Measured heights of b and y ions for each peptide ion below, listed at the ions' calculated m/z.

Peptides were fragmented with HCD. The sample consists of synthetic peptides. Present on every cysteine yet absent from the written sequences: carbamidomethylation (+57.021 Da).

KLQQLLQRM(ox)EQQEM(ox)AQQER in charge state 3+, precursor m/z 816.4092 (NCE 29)
BEGIN PEAKS
(175.119, 63.1) (y1)
(242.186, 43.5) (b2)
(304.162, 10.9) (y2)
(370.245, 39.1) (b3)
(432.220, 30.4) (y3)
(560.279, 21.7) (y4)
(611.388, 26.1) (b5)
(631.316, 32.6) (y5)
(642.858, 37.0) (b10++)
(706.888, 28.3) (b11++)
(724.472, 15.2) (b6)
(770.917, 21.7) (b12++)
(778.351, 23.9) (y6)
(798.349, 67.4) (y12++)
(835.438, 21.7) (b13++)
(862.378, 32.6) (y13++)
(907.394, 23.9) (y7)
(918.920, 71.8) (y14++)
(944.474, 15.2) (b15++)
(1008.504, 26.1) (b16++)
(1035.452, 21.7) (y8)
(1039.491, 97.8) (y16++)
(1072.533, 26.1) (b17++)
(1103.521, 100.0) (y17++)
(1160.063, 54.4) (y18++)
END PEAKS

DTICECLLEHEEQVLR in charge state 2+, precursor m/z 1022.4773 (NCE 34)
BEGIN PEAKS
(175.119, 42.3) (y1)
(217.082, 31.0) (b2)
(288.203, 19.7) (y2)
(330.166, 16.9) (b3)
(387.271, 15.5) (y3)
(490.197, 19.7) (b4)
(515.330, 29.6) (y4)
(576.804, 7.0) (y9++)
(619.239, 14.1) (b5)
(633.346, 7.0) (y10++)
(636.273, 7.0) (b10++)
(644.373, 31.0) (y5)
(713.361, 25.3) (y11++)
(773.415, 47.9) (y6)
(777.883, 14.1) (y12++)
(779.270, 15.5) (b6)
(857.898, 63.4) (y13++)
(892.354, 8.5) (b7)
(910.474, 100.0) (y7)
(914.440, 28.2) (y14++)
(964.964, 14.1) (y15++)
(1005.438, 5.6) (b8)
(1039.517, 81.7) (y8)
(1152.601, 62.0) (y9)
(1265.685, 26.8) (y10)
(1271.539, 2.8) (b10)
(1400.582, 2.8) (b11)
(1425.715, 19.7) (y11)
(1554.758, 8.5) (y12)
END PEAKS

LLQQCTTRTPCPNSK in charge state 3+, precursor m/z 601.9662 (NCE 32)
BEGIN PEAKS
(147.113, 17.0) (y1)
(227.175, 22.0) (b2)
(234.145, 12.0) (y2)
(355.234, 4.0) (b3)
(445.241, 28.0) (y4)
(480.240, 3.0) (y8++)
(530.764, 10.0) (y9++)
(581.288, 16.0) (y10++)
(605.271, 2.0) (y5)
(661.303, 37.0) (y11++)
(702.324, 19.0) (y6)
(725.332, 54.0) (y12++)
(789.362, 100.0) (y13++)
(845.904, 40.0) (y14++)
(959.473, 7.0) (y8)
(1060.520, 3.0) (y9)
END PEAKS

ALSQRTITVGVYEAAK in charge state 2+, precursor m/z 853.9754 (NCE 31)
BEGIN PEAKS
(147.113, 57.1) (y1)
(218.150, 57.1) (y2)
(289.187, 57.1) (y3)
(418.230, 28.6) (y4)
(514.298, 28.6) (b10++)
(563.833, 28.6) (b11++)
(581.293, 42.8) (y5)
(737.383, 28.6) (y7)
(770.452, 14.3) (b7)
(836.451, 28.6) (y8)
(871.500, 14.3) (b8)
(970.568, 42.8) (b9)
(1027.589, 57.1) (b10)
(1126.658, 100.0) (b11)
(1289.721, 28.6) (b12)
(1418.764, 42.8) (b13)
(1489.801, 14.3) (b14)
(1560.838, 14.3) (b15)
END PEAKS

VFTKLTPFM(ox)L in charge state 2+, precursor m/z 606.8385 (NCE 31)
BEGIN PEAKS
(132.102, 47.0) (y1)
(247.144, 51.0) (b2)
(279.137, 84.0) (y2)
(348.192, 14.0) (b3)
(394.239, 16.0) (b7++)
(426.206, 14.0) (y3)
(467.773, 8.0) (b8++)
(476.287, 7.0) (b4)
(523.258, 100.0) (y4)
(541.291, 7.0) (b9++)
(589.371, 28.0) (b5)
(624.306, 19.0) (y5)
(690.419, 47.0) (b6)
(865.485, 10.0) (y7)
(934.540, 58.0) (b8)
(966.533, 67.0) (y8)
(1113.601, 23.0) (y9)
END PEAKS

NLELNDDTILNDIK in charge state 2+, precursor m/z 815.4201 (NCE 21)
BEGIN PEAKS
(147.113, 17.9) (y1)
(228.134, 92.9) (b2)
(260.197, 10.7) (y2)
(357.177, 82.1) (b3)
(375.224, 17.9) (y3)
(470.261, 64.3) (b4)
(489.267, 39.3) (y4)
(584.304, 10.7) (b5)
(602.351, 39.3) (y5)
(699.331, 7.1) (b6)
(701.857, 32.2) (y12++)
(715.435, 10.7) (y6)
(758.399, 14.3) (y13++)
(814.358, 3.6) (b7)
(816.483, 14.3) (y7)
(915.405, 7.1) (b8)
(931.509, 21.4) (y8)
(1046.536, 28.6) (y9)
(1141.573, 7.1) (b10)
(1160.579, 100.0) (y10)
(1273.663, 96.4) (y11)
(1370.643, 7.1) (b12)
(1402.706, 75.0) (y12)
END PEAKS

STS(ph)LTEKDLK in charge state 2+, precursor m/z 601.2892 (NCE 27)
BEGIN PEAKS
(147.113, 19.0) (y1)
(189.087, 12.0) (b2)
(260.197, 100.0) (y2)
(356.085, 3.0) (b3)
(375.224, 7.0) (y3)
(423.750, 4.0) (y7++)
(503.319, 8.0) (y4)
(507.249, 11.0) (y8++)
(632.361, 9.0) (y5)
(733.409, 26.0) (y6)
(846.493, 39.0) (y7)
(942.382, 32.0) (b8)
(1013.491, 6.0) (y8)
(1055.466, 5.0) (b9)
END PEAKS

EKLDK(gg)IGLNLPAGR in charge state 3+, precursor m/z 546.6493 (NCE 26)
BEGIN PEAKS
(175.119, 3.0) (y1)
(200.619, 12.0) (y4++)
(257.161, 3.0) (y5++)
(303.178, 3.0) (y3)
(314.182, 1.0) (y6++)
(371.229, 4.0) (b3)
(399.235, 1.0) (y8++)
(400.230, 100.0) (y4)
(421.243, 2.0) (b6++)
(449.753, 1.0) (b7++)
(486.256, 4.0) (b4)
(506.295, 6.0) (b8++)
(513.314, 17.0) (y5)
(563.317, 11.0) (b9++)
(576.846, 2.0) (y10++)
(619.859, 14.0) (b10++)
(627.357, 28.0) (y6)
(634.359, 3.0) (y11++)
(668.385, 1.0) (b11++)
(690.902, 5.0) (y12++)
(728.394, 4.0) (b5)
(732.414, 2.0) (b13++)
(740.441, 5.0) (y7)
(797.463, 17.0) (y8)
(841.478, 7.0) (b6)
(898.499, 5.0) (b7)
(1011.583, 5.0) (b8)
(1125.626, 4.0) (b9)
(1238.710, 3.0) (b10)
END PEAKS